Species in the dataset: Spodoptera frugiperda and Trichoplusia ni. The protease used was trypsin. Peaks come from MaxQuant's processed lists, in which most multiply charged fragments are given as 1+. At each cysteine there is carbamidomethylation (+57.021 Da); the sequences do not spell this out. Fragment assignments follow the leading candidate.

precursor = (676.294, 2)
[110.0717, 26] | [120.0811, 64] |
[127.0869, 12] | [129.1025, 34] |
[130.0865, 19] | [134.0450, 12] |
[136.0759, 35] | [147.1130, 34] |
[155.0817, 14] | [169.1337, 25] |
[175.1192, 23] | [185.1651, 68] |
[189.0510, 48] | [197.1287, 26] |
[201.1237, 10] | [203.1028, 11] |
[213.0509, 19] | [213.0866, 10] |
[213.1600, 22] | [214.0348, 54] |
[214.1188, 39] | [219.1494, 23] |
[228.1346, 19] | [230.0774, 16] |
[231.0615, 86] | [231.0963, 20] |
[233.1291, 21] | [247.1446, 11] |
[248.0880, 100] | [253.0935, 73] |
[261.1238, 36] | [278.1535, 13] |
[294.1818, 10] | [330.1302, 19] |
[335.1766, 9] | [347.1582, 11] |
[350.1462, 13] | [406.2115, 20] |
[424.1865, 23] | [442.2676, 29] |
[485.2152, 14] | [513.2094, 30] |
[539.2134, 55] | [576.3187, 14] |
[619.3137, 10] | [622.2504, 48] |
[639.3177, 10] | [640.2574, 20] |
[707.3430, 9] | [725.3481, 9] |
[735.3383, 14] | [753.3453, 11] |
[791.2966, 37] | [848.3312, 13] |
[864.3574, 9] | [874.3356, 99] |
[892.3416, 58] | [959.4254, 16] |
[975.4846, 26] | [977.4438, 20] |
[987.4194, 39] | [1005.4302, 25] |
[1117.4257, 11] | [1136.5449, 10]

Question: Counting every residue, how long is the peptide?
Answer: Number of residues: 11.

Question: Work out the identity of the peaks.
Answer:
- y2, 248.0880
- b7-18, 874.3356
- y2-17, 231.0615
- b2, 253.0935
- b7, 892.3416
- internal-PYYD, 539.2134
- b8-18, 987.4194
- b6, 791.2966
- imm Y, 136.0759
- b4, 513.2094
- imm H, 110.0717
- b8, 1005.4302
- internal-PYY, 424.1865
- a8, 977.4438
- internal-PYYDT, 640.2574
- y3-17, 330.1302
- y2-18, 230.0774
- a4, 485.2152
- b3, 350.1462
- y1, 134.0450
- y3, 347.1582
- internal-PYYDTI, 753.3453
- a7, 864.3574

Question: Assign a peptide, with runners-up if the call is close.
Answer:
  DHPYYDTIVND (99%)